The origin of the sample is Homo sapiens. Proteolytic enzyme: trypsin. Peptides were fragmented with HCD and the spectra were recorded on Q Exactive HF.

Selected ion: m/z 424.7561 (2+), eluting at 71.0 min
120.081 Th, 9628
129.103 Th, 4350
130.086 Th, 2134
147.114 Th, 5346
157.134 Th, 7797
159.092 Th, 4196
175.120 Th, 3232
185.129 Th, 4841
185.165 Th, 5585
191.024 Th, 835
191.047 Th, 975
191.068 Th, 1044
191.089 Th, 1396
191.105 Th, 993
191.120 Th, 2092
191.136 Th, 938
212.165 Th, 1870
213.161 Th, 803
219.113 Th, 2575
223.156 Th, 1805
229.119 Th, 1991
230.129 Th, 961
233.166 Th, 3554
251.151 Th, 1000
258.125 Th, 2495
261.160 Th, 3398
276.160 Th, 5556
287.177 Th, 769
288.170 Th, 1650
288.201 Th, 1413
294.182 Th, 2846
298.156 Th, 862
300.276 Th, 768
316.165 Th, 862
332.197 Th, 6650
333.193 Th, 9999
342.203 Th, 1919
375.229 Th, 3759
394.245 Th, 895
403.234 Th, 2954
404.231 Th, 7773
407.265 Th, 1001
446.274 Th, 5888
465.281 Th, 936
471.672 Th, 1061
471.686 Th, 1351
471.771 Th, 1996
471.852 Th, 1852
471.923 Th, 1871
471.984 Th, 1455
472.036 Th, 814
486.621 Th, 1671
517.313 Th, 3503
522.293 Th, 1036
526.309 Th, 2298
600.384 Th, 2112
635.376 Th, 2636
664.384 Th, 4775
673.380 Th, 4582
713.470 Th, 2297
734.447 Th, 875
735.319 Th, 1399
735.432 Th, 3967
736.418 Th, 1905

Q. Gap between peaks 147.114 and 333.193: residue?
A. For a gap of 186.079, the match is tryptophan (W), with residue mass 186.079.

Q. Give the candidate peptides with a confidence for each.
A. IAFIAWK [firm]

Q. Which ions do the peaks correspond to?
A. 120.081 [F immonium]; 129.103 [y1-H2O]; 130.086 [y1-NH3]; 147.114 [y1]; 157.134 [a2]; 159.092 [W immonium]; 185.129 [b2]; 191.120 [int. AF-CO]; 219.113 [int. AF]; 230.129 [int. AW-CO]; 233.166 [int. FI-CO]; 258.125 [int. AW]; 261.160 [int. FI]; 316.165 [y2-NH3]; 332.197 [b3]; 333.193 [y2]; 403.234 [int. AFIA]; 404.231 [y3]; 517.313 [y4]; 664.384 [y5]

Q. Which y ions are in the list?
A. y1, y2, y3, y4 and y5.

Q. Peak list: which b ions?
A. b2 and b3.

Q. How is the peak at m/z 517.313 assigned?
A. That's y4 at m/z 517.313, in other words the last 4 residues (IAWK), charge 1+.

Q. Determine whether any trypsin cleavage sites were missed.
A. Missed cleavages: none.